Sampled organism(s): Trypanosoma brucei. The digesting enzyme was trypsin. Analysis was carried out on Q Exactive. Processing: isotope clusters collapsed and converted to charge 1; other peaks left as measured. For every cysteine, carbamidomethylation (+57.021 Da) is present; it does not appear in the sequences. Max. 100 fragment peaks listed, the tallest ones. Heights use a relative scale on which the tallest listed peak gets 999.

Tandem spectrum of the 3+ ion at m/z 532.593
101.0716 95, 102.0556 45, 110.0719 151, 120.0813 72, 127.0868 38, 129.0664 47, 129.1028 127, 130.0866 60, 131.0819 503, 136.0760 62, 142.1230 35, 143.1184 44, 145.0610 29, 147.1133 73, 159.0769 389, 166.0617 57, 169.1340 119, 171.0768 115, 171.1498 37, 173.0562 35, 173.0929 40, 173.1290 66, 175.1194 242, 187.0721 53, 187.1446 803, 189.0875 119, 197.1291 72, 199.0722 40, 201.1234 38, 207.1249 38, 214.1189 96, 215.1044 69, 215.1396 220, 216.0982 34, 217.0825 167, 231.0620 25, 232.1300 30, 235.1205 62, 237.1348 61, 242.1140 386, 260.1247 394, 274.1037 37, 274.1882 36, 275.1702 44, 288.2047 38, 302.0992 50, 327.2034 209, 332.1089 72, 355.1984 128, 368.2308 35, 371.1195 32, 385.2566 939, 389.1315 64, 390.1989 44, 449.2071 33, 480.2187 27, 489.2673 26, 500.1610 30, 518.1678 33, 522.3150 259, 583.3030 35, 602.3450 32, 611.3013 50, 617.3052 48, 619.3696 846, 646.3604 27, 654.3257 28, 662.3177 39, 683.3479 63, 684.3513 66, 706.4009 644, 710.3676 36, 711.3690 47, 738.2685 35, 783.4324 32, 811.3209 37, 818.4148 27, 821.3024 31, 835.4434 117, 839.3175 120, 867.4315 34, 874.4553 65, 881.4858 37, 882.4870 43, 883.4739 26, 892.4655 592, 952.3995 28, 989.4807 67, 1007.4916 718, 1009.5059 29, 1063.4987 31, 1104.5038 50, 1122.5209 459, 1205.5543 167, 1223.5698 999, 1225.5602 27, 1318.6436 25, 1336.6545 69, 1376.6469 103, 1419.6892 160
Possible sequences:
  SATITDDGESPHPLR, 99%
Mods: none; Monoisotopic mass: 1594.7587 Da; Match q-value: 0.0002; Source protein: Elongation factor 2 (Tb10.70.2650, Q38BE4); Residues: 467-481; Species: Trypanosoma brucei; Residues whose order the peaks leave open: S1-A2
Explained peaks: 1223.5698 = y11, 385.2566 = y3, 619.3696 = y5, 187.1446 = int TI-CO, 1007.4916 = y9, 706.4009 = y6, 892.4655 = y8, 131.0819 = a2, 1122.5209 = y10, 260.1247 = b3, 159.0769 = b2, 242.1140 = b3-H2O, 522.3150 = y4, 175.1194 = y1, 215.1396 = int TI, 1205.5543 = y11-H2O, 217.0825 = int TD, 1419.6892 = y13-H2O, 110.0719 = H immonium, 355.1984 = b4-H2O, 189.0875 = int TD-CO, 835.4434 = y7, 197.1291 = int TI-H2O, 332.1089 = int TDD, 1336.6545 = y12, 989.4807 = y9-H2O, 874.4553 = y8-H2O, 389.1315 = int TDDG, 235.1205 = int PH, 187.0721 = int GE, 1104.5038 = y10-H2O, 302.0992 = int DGE, 102.0556 = E immonium, 173.0929 = int AT, 199.0722 = int TD-H2O, 288.2047 = y2, 207.1249 = int PH-CO, 274.1037 = int GES, 173.0562 = int DG, 368.2308 = y3-NH3, 602.3450 = y5-NH3, 232.1300 = a3, 145.0610 = int DG-CO, 818.4148 = y7-NH3, 1318.6436 = y12-H2O, 231.0620 = int DD